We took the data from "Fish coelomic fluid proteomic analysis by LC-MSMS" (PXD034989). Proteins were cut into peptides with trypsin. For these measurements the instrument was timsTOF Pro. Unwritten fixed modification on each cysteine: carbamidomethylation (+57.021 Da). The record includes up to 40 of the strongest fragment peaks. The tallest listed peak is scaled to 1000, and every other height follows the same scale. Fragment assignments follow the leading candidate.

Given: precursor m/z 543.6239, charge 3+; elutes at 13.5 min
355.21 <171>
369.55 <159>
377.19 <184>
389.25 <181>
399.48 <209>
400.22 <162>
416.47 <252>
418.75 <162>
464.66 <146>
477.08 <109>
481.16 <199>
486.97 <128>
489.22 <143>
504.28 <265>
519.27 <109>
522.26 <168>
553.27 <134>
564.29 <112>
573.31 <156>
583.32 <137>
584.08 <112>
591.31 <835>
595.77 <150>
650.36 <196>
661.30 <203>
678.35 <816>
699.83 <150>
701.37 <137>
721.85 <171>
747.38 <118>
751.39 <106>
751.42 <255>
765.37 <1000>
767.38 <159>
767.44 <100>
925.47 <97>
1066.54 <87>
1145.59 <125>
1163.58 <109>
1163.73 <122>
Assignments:
- 389.25: y3 +ITR
- 504.28: y4 +D
- 591.31: y5 +S
- 678.35: y6 +S
- 765.37: y7 +S
- 1066.54: y10 +STL
- 1163.58: y11 +P
- 650.36: b6
- 751.42: b7 +T
- 573.31: y5-H2O
- 1145.59: y11-H2O
Candidate peptides:
* ISHKPSTLSSSDITR, 99%
Molecular formula: C68H117N21O25
Calculated monoisotopic mass: 1627.8529 Da
Precursor error: -1.9 ppm
Cleavages seen: 9 of 14
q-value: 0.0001
Order taken from the database: I1-K4, I13-R15